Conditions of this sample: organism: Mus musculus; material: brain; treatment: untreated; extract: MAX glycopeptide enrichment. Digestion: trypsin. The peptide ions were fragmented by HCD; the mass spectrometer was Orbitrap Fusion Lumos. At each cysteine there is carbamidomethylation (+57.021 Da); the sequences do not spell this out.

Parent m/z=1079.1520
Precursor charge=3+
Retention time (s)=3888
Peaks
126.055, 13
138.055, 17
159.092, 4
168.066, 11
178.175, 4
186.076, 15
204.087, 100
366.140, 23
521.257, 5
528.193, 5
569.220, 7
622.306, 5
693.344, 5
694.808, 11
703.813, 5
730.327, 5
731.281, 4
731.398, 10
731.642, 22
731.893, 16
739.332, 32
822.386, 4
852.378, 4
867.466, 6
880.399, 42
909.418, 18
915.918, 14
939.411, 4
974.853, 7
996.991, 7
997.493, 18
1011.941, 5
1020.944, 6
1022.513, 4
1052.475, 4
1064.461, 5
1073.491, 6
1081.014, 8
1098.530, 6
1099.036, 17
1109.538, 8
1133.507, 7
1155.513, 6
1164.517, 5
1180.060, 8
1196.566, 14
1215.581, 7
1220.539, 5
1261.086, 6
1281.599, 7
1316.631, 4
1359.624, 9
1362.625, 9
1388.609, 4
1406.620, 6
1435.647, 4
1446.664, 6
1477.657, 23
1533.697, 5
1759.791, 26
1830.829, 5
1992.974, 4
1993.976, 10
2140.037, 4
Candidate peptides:
  QHEHVVECISWAPESSYSSISEATGSETK | 0.90
Molecular formula: C137H207N37O52S | Monoisotopic mass: 3234.4412 Da | Precursor error: -2.2 ppm | Intensity explained: 31% | Cleavages seen: 13 of 28 | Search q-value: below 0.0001 | From protein: Platelet activating factor acetylhydrolase 45 kDa subunit brain isoform (LIS1, Q864B7) | Residues: 10-38 | Order taken from the database: Q1-I9, S10-W11, P13-E14, S19-I20, G25-K29
Annotated peaks: 159.092 is W immonium, 521.257 is y5, 622.306 is y6, 693.344 is y7, 694.808 is b11-NH3²⁺, 730.327 is b12-NH3²⁺, 822.386 is y8, 880.399 is y17²⁺, 909.418 is y9, 915.918 is y18²⁺, 1011.941 is b17-NH3²⁺, 1052.475 is y20²⁺, 1073.491 is p-NH3³⁺, 1109.538 is y11, 1155.513 is b20-NH3²⁺, 1196.566 is y12, 1359.624 is y13, 1388.609 is b11-NH3, 1446.664 is y14, 1533.697 is y15, 1759.791 is y17, 1830.829 is y18